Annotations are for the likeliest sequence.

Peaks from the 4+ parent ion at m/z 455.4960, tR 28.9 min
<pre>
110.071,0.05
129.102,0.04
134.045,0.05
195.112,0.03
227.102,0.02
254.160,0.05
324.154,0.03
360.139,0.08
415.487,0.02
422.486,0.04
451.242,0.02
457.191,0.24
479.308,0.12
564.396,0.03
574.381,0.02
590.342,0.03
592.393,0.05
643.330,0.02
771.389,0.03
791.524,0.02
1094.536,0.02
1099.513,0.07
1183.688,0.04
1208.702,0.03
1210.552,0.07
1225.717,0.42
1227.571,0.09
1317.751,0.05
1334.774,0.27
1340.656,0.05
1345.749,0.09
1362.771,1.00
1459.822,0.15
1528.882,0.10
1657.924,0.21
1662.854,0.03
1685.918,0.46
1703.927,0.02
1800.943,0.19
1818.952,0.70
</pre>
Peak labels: 134.045 y1 +D | 360.139 y3 +PE | 457.191 y4 +P | 1099.513 y9 | 1227.571 y10 +Q | 1340.656 y11 +I | 1662.854 y14 +PPK | 254.160 b2 +RP | 479.308 b4 +PK | 592.393 b5 +I | 1225.717 b10 | 1362.771 b11 +H | 1459.822 b12 +P | 1685.918 b14 +PE | 1210.552 y10-17 | 574.381 b5-18 | 1345.749 b11-17 | 564.396 a5 | 1334.774 a11 | 1657.924 a14 | 451.242 parent-17^4+ | 1818.952 parent | 195.112 PP internal | 227.102 PE internal | 324.154 PPE internal | 110.071 imm(H)
Likeliest peptide: RPPKIQVYSRHPPED
How sure: 0.98
Next best: none found
Chemical formula: C81H127N25O23
Matched intensity: 87%
Backbone bonds with an ion: 9 of 14

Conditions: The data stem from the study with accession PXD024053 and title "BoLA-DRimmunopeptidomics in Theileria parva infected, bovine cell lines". The sample was taken from Bos taurus. The peptides were measured without protease digestion.